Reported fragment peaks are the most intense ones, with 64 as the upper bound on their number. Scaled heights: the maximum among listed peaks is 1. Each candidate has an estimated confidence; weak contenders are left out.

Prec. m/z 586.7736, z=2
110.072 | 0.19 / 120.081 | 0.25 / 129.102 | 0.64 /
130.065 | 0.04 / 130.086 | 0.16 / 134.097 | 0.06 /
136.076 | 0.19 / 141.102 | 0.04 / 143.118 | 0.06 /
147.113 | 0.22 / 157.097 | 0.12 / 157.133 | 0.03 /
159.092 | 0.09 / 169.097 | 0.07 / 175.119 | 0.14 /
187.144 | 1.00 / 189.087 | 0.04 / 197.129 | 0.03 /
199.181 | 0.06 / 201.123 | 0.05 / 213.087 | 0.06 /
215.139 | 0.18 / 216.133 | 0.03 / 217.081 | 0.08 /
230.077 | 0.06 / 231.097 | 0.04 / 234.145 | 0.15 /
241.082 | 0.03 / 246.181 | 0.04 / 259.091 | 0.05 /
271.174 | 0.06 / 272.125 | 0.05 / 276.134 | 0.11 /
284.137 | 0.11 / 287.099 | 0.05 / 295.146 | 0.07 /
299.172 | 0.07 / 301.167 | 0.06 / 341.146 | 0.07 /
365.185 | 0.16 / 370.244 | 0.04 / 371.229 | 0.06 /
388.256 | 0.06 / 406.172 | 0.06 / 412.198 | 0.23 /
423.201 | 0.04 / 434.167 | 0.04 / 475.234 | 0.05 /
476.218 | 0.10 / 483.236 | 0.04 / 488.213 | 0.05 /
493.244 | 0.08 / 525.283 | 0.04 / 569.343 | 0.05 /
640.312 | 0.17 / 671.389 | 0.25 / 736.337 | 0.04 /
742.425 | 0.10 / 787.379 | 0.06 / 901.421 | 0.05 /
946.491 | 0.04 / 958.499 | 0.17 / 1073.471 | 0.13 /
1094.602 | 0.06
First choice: VGDNFFQMSK, probability 99%
PTMs: none; Formula: C52H77N13O16S; Monoisotopic mass: 1171.5332 Da; Error: -0.5 ppm; Bonds covered: 9 of 9; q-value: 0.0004
Matched peaks:
- 129.102: a(2)
- 120.081: Imm-F
- 147.113: y(1)
- 640.312: y(5)
- 365.185: y(3)
- 130.086: y(1)-NH3
- 234.145: y(2)
- 1073.471: y(9)
- 157.097: b(2)
- 476.218: y(4)-NH3
- 493.244: y(4)
- 787.379: y(6)
- 901.421: y(7)
- 272.125: b(3)
- 475.234: y(4)-H2O
- 287.099: internal GDN
- 423.201: internal FFQ
- 434.167: internal GDNF
- 216.133: y(2)-H2O

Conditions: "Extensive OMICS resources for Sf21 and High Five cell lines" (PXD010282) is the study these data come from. The study covers Spodoptera frugiperda and Trichoplusia ni. Conditions of this sample: strain: Sf21; material: cells; extract: tryptic peptides, high pH reversed-phase prefractionated; method: MaxQuant Andromeda peak list, HCD FTMS. The enzyme used for digestion was trypsin. Peaks come from MaxQuant's processed lists, in which most multiply charged fragments are given as 1+.